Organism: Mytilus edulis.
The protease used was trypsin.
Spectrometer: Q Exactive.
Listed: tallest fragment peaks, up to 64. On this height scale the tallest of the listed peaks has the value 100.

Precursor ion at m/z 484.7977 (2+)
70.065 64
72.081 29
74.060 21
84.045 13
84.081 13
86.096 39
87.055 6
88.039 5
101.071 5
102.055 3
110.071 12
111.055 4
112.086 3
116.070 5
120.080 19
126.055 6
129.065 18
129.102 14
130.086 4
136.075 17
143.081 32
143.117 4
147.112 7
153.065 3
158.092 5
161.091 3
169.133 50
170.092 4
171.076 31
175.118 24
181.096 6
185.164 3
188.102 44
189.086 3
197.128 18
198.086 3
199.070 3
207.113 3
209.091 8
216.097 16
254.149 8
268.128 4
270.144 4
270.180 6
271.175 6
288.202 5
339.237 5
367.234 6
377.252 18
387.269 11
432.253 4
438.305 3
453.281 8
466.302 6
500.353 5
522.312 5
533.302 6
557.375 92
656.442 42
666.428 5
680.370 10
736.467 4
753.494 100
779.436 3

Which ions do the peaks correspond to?
immonium P	70.07
immonium V	72.08
immonium T	74.06
immonium L/I	86.10
a(1)+	87.06
immonium R-NH3	112.09
y(1)-NH3+	158.09
int(PV-CO)	169.13
y(1)+	175.12
a(2)+	188.10
int(PV)	197.13
b(2)-H2O+	198.09
b(2)-NH3+	199.07
b(2)+	216.10
int(PVG)	254.15
int(VGL)	270.18
y(2)-NH3+	271.18
y(2)+	288.20
int(PVGL)	367.23
y(7)++	377.25
y(3)+	387.27
int(PVGLV)	466.30
y(4)+	500.35
y(5)+	557.38
y(6)+	656.44
y(7)-NH3+	736.47
y(7)+	753.49

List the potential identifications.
{"NTPVGLVIR": "very strong, 99%"}

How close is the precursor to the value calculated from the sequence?
Theoretical m/z 484.7980; mass error -0.6 ppm.